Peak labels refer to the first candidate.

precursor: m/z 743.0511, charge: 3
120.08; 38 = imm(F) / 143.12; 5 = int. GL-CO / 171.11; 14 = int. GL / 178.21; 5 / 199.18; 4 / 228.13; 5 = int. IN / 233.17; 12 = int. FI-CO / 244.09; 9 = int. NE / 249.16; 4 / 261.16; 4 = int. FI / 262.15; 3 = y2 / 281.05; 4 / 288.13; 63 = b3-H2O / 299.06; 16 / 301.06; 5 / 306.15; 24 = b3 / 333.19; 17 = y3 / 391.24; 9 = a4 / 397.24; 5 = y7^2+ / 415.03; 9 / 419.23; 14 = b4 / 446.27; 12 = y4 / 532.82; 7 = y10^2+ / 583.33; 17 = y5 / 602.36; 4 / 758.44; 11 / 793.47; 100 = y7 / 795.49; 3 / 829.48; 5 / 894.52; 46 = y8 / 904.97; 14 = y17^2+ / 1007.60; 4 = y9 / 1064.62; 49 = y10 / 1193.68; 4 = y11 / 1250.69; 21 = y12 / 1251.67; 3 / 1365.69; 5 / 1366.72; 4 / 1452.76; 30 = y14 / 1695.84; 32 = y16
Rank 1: GTFIINESDGEGLTPLHIASR (high, 99%)
Calculated monoisotopic mass: 2226.1281 Da | Precursor mass error: +1.5 ppm | Bond coverage: 14 of 20 | Observed mass: 2226.131 Da

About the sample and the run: Species listed for the study: Spodoptera frugiperda and Trichoplusia ni. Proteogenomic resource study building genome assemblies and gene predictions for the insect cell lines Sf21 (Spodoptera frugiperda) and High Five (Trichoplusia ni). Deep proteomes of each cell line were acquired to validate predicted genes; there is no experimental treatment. Experimental condition: strain: High Five; material: cells; extract: tryptic peptides, high pH reversed-phase prefractionated; method: MaxQuant Andromeda peak list, HCD FTMS. The protease used was trypsin. The software merged each recognised isotope cluster into one peak at charge 1.